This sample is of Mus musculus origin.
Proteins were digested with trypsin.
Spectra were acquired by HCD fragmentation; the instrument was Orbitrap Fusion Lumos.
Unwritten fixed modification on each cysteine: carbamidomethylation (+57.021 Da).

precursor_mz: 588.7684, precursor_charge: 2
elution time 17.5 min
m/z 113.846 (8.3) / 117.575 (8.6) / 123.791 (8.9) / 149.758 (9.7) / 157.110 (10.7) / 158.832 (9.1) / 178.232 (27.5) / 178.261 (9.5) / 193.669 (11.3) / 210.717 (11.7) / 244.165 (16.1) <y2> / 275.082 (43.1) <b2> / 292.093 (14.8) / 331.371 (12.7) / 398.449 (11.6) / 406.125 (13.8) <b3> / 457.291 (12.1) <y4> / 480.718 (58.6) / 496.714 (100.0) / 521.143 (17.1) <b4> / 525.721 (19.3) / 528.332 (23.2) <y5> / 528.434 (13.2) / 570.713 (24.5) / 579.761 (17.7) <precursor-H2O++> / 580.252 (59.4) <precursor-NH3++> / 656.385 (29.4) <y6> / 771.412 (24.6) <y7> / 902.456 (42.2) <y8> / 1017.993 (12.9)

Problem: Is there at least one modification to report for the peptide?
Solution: No modifications to list.

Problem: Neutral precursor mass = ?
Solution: 1175.522 Da, from (m/z − 1.00728) × 2.

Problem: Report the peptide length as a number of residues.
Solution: It contains 10 residues.

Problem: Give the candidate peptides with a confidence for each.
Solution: CNMDQAGRPK, 0.99

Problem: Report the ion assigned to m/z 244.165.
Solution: Ion y2 is the peak at m/z 244.165: the last 2 residues (PK), charge 1+.

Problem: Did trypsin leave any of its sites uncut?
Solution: It has none.

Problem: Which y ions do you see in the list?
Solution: y2, y4, y5, y6, y7 and y8.

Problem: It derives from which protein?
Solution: DNA replication licensing factor MCM5 (Mcm5, P49718), residues 197 to 206.